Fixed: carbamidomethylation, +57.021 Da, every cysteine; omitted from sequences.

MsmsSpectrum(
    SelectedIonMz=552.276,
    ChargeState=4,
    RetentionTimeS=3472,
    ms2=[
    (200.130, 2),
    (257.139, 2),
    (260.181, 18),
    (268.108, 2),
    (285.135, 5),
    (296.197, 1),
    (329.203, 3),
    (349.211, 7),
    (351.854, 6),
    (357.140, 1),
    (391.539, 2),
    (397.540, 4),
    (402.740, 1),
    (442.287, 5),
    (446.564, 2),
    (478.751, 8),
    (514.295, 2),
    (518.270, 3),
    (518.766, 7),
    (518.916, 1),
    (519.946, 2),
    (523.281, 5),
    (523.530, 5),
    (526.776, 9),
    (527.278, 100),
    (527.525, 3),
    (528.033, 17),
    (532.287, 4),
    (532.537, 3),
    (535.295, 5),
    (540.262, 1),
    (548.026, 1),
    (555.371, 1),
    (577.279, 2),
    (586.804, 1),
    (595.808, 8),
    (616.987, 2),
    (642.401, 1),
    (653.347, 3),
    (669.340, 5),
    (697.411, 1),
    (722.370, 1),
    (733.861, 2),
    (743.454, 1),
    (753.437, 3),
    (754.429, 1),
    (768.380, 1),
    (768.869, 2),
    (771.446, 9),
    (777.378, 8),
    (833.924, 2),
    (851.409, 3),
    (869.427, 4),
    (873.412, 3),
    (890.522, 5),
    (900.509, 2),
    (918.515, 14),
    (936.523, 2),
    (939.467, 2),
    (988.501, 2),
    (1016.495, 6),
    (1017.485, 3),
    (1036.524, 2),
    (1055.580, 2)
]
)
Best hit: R[Label:13C(6)]PS[Phospho]LLSEFHPGSDR[Label:13C(6)]PQER[Label:13C(6)] [high, 99%]
Formula: C72[13C]18H143N30O32P | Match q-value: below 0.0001 | Source protein: Nuclear receptor corepressor 1 (NCOR1, O75376) | Location: 68-85 | Measured neutral mass: 2205.075 Da | Stretches of unproven order: R1-P2, S3-L4, G11-D13, P15-R18
Identified fragments: 257.139 internal FH-CO; 260.181 b2+; 285.135 internal FH; 329.203 b3-H3PO4+; 349.211 y5++; 351.854 y9+++; 357.140 internal PGSD; 397.540 y10+++; 442.287 b4-H3PO4+; 446.564 y11+++; 478.751 y8++; 518.270 y4-NH3+; 518.766 y9-NH3++; 527.278 y9++; 535.295 y4+; 540.262 b4+; 548.026 parent-NH3++++; 555.371 b5-H3PO4+; 577.279 b9++; 586.804 y10-H2O++; 595.808 y10++; 642.401 b6-H3PO4+; 653.347 b5+; 669.340 y11++; 697.411 y5+; 722.370 b6-H2O+; 733.861 y12++; 768.380 y13-H2O++; 768.869 y13-NH3++; 771.446 b7-H3PO4+; 777.378 y13++; 833.924 y14++; 851.409 b7-H2O+; 869.427 b7+; 918.515 b8-H3PO4+; 939.467 y8-NH3+; 988.501 a8+; 1016.495 b8+; 1036.524 y9-NH3+; 1055.580 b9-H3PO4+

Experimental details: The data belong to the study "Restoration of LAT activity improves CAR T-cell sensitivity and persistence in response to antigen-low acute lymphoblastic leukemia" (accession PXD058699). The sample under study is from Homo sapiens. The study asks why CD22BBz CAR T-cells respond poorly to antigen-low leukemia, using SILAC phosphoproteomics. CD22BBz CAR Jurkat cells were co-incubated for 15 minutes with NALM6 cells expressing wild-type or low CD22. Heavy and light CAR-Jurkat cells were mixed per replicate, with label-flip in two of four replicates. SDS/TCEP lysis, SP3 digestion with Lys-C/trypsin, TiO2 then Fe-NTA phosphopeptide enrichment, high-pH C18 fractionation into 12 concatenated fractions; SILAC (light/medium/heavy) analysed on Q Exactive HF-X. The proteins had been digested by trypsin. Spectra were recorded on Q Exactive HF-X using HCD fragmentation.